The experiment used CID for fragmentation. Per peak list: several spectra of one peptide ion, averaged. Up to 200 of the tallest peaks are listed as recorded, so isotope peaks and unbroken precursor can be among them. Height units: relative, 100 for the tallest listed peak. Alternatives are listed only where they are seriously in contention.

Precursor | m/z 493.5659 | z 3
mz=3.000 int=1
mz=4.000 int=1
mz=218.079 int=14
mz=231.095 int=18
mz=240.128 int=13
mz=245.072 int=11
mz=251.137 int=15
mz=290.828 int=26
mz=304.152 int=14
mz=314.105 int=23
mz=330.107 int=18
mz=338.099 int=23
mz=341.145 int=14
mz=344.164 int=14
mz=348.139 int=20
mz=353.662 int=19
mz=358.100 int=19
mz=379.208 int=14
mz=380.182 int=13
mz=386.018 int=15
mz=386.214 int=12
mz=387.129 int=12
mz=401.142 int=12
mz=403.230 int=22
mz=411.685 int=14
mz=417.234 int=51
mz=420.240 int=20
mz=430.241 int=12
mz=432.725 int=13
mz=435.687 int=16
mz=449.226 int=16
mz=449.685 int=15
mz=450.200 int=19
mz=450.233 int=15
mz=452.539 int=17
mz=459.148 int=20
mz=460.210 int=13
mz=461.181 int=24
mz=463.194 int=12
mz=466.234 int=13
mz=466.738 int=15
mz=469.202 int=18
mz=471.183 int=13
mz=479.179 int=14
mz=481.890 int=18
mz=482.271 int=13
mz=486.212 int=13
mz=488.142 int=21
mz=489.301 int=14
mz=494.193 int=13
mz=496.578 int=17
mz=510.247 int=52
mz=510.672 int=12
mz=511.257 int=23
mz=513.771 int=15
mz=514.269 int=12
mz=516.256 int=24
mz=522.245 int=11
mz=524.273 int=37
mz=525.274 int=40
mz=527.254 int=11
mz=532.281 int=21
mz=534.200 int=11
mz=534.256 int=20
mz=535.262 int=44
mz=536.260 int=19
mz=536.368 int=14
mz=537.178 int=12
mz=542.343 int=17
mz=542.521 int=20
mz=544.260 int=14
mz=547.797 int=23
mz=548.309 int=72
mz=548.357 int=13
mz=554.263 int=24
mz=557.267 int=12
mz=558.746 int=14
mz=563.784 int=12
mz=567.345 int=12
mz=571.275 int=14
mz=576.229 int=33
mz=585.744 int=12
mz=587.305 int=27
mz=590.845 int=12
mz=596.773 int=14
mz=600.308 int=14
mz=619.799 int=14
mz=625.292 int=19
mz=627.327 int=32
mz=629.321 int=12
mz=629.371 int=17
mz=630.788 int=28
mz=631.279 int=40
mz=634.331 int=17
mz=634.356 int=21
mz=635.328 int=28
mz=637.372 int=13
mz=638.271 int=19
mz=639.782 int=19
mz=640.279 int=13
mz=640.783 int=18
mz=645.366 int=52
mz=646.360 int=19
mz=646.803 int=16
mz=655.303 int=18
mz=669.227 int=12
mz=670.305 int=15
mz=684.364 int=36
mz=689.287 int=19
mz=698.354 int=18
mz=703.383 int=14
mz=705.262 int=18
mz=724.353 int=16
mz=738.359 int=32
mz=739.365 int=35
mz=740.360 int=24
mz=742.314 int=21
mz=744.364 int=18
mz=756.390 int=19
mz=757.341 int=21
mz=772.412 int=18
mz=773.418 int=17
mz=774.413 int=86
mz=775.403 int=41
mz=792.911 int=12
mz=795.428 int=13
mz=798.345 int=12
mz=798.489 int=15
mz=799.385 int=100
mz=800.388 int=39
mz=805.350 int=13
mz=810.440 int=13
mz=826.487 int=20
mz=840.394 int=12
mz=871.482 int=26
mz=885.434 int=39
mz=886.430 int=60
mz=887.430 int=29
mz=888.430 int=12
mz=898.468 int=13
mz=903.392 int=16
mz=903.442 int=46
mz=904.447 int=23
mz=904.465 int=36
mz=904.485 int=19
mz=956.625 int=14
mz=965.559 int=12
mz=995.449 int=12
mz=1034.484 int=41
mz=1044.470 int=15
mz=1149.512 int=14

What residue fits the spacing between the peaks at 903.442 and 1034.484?
It works out to 131.042, which fits methionine (M) (residue mass 131.040).

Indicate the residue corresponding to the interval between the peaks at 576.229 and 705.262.
The match is glutamate (E): gap 129.033, residue mass 129.043.

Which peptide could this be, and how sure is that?
SLEDMEELFHTK
Probability correct: 99%

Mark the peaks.
y6 at 774.413 | y7-17 at 886.430 | y5 at 645.366 | y7 at 903.442 | y8 at 1034.484 | y10-17^2+ at 631.279 | y7-18 at 885.434 | b5 at 576.229 | y7-17 iso1 at 887.430 | y10-18^2+ at 630.788 | y7 iso1 at 904.447 | y4 at 532.281 | y6-18 at 756.390 | y5 iso1 at 646.360 | y10^2+ at 639.782 | y10^2+ iso2 at 640.783 | b6 at 705.262 | y9 at 1149.512 | y10^2+ iso1 at 640.279 | y4-18 at 514.269 | y7-17 iso2 at 888.430 | internal ELFH at 527.254

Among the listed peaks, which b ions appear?
b5 and b6.